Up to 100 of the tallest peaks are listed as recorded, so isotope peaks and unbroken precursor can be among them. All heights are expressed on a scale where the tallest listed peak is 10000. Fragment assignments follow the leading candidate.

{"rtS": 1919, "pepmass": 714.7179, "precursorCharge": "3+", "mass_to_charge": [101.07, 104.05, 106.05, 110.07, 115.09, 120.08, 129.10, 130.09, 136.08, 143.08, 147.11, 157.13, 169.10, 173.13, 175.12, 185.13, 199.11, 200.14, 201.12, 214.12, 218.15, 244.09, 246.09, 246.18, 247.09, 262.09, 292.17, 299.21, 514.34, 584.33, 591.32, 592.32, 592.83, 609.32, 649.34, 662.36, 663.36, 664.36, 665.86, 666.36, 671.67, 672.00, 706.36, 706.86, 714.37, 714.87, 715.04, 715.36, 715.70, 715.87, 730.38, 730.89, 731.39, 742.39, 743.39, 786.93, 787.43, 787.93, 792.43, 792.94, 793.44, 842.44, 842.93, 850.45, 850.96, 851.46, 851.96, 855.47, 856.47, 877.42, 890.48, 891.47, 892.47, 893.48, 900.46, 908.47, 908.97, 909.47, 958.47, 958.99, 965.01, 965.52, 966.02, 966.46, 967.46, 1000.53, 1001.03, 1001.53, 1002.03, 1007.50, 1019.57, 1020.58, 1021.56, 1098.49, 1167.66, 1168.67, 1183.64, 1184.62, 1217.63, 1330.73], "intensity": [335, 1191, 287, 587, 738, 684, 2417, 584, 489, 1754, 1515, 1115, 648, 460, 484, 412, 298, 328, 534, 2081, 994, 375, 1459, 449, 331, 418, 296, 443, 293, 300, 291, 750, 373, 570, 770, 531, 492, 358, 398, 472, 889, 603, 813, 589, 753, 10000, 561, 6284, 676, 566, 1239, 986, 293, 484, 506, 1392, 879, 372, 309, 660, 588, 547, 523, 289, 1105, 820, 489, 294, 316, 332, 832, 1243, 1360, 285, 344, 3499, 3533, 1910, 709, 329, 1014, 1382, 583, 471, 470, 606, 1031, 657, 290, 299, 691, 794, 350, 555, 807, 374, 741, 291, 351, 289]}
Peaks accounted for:
| m/z | ion |
|---|---|
| 101.07 | imm Q |
| 115.09 | a2 |
| 129.10 | y1-H2O |
| 130.09 | y1-NH3 |
| 143.08 | b2 |
| 147.11 | y1 |
| 173.13 | y3++ |
| 214.12 | b3 |
| 246.18 | y2 |
| 609.32 | y11++ |
| 665.86 | y12++ |
| 666.36 | b7-NH3 |
| 730.38 | y13++ |
| 730.89 | y13++ iso1 |
| 731.39 | y13++ iso2 |
| 786.93 | y14++ |
| 787.43 | y14++ iso1 |
| 787.93 | y14++ iso2 |
| 842.44 | y15-NH3++ |
| 850.96 | y15++ |
| 851.46 | y15++ iso1 |
| 851.96 | y15++ iso2 |
| 908.47 | y16++ |
| 908.97 | y16++ iso1 |
| 909.47 | y16++ iso2 |
| 965.01 | y17++ |
| 1000.53 | y18++ |
| 1001.03 | y18++ iso1 |
| 1001.53 | y18++ iso2 |
| 1002.03 | y18++ iso3 |
| 1217.63 | y11 |
| 1330.73 | y12 |
Proposed peptide: AAAIDQLEIWGERSGAEVVK (high)
PTMs: none
Formula: C94H152N26O31
Intensity explained: 38%
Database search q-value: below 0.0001
Protein's organism: Acididesulfobacillus acetoxydans

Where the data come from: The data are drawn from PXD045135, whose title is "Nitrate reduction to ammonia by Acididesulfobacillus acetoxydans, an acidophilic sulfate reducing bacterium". The sample under study is from Acididesulfobacillus acetoxydans. Enzymatic digestion was performed using trypsin. Instrument: Orbitrap Exploris 480 (fragmentation by HCD).